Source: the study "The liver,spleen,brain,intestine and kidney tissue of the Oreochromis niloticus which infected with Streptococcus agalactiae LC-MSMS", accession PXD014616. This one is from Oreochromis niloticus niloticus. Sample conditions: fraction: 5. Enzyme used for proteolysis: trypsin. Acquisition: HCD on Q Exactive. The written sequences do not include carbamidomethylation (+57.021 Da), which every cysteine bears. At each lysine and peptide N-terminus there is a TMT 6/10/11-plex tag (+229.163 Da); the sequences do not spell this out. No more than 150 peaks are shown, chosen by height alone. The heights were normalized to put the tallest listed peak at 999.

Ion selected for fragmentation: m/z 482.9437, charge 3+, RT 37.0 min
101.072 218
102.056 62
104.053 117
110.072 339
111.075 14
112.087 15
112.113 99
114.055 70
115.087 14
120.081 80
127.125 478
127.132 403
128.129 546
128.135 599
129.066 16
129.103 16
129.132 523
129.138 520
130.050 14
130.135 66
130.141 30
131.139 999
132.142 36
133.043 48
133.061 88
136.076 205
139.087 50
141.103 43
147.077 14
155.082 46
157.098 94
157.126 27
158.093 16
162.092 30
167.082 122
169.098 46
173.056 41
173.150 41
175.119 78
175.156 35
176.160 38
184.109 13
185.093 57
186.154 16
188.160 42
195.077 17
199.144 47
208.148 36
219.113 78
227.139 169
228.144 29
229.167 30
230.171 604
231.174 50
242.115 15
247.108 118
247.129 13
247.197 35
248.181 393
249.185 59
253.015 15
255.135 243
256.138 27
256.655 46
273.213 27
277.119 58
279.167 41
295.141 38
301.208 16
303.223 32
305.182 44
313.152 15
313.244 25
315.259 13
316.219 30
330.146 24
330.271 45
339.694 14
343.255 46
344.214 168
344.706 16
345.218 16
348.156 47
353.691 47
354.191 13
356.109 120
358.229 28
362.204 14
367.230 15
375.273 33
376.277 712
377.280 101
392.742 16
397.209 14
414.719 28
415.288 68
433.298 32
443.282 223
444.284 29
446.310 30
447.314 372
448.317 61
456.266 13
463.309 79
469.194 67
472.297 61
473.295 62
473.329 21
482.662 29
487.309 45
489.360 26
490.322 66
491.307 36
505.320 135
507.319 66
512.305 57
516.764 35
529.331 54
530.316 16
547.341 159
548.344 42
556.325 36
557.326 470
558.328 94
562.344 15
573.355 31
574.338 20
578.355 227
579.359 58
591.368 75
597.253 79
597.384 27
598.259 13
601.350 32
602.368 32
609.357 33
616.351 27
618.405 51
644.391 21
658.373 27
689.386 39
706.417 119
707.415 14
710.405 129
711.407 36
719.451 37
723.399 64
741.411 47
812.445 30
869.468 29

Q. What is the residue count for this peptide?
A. Residue count: 9.

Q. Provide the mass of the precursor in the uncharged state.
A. The calculation (m/z − 1.00728) × 3 returns 1445.809 Da.

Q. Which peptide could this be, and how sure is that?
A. NVNPSQMAK, 99%

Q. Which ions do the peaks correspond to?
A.
mz,ion
101.07,immonium Q
104.05,immonium M
127.13,reporter ion
127.13,reporter ion
128.13,reporter ion
128.14,reporter ion
129.13,reporter ion
129.14,reporter ion
130.14,reporter ion
130.14,reporter ion
131.14,reporter ion
132.14,reporter ion M+1
230.17,intact tag
231.17,intact tag M+1
295.14,int PSQ-H2O
313.15,int PSQ
316.22,a(1)
344.21,b(1)
345.22,b(1) M+1
376.28,y(1)
377.28,y(1) M+1
415.29,a(2)
443.28,b(2)
444.28,b(2) M+1
447.31,y(2)
448.32,y(2) M+1
529.33,a(3)
557.33,b(3)
558.33,b(3) M+1
578.36,y(3)
579.36,y(3) M+1
689.39,y(4)-NH3
706.42,y(4)
707.42,y(4) M+1
723.40,b(5)-H2O
741.41,b(5)
869.47,b(6)

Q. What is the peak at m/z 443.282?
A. Identity of m/z 443.282: b(2) - the first 2 residues (NV), charge 1+.

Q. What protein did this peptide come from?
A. Signal recognition particle 54 kDa protein (SRP54, I3K119), residues 449 to 457.

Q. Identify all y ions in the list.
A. y1, y2, y3 and y4.

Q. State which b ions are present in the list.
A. b1, b2, b3, b5 and b6.